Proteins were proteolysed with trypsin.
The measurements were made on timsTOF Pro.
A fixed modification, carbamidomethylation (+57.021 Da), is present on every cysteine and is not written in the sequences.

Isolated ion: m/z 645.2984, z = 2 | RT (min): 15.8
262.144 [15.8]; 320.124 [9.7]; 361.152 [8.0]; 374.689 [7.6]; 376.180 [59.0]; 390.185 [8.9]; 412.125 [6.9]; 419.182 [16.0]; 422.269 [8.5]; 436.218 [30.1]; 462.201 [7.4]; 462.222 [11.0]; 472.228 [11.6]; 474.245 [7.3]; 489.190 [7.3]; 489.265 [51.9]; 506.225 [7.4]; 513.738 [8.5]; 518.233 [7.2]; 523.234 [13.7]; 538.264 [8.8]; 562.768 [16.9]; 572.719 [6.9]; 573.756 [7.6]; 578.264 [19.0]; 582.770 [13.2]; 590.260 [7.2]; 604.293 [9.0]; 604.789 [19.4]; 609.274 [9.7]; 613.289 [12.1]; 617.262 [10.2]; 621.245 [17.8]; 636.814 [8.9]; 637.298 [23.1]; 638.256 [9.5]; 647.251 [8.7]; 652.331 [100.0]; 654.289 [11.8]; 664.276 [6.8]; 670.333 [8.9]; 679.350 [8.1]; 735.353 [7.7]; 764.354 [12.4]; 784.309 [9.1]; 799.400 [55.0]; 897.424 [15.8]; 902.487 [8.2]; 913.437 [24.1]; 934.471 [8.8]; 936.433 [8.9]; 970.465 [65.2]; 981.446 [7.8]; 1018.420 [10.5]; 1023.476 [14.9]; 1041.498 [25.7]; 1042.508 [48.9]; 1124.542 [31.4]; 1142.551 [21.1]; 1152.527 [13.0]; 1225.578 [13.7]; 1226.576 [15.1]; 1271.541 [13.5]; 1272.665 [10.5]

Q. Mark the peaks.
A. 262.144: y2 +DK | 376.180: y3 +N | 489.265: y4 +L | 652.331: y5 +Y | 799.400: y6 +F | 913.437: y7 +N | 970.465: y8 +G | 1041.498: y9 +A | 1142.551: y10 +T | 320.124: b3 +M(+15.99)TA | 638.256: b6 +GNF | 1023.476: y9-H2O | 1124.542: y10-H2O | 562.768: y10-H2O++ | 621.245: b6-NH3 | 784.309: b7-NH3 | 506.225: int. YLND | 538.264: int. NFYL

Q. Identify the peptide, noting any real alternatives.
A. M(+15.99)TAGNFYLNDK - confident

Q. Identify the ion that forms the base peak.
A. The peak at m/z 652.331 is y5: the last 5 residues (YLNDK), charge 1+.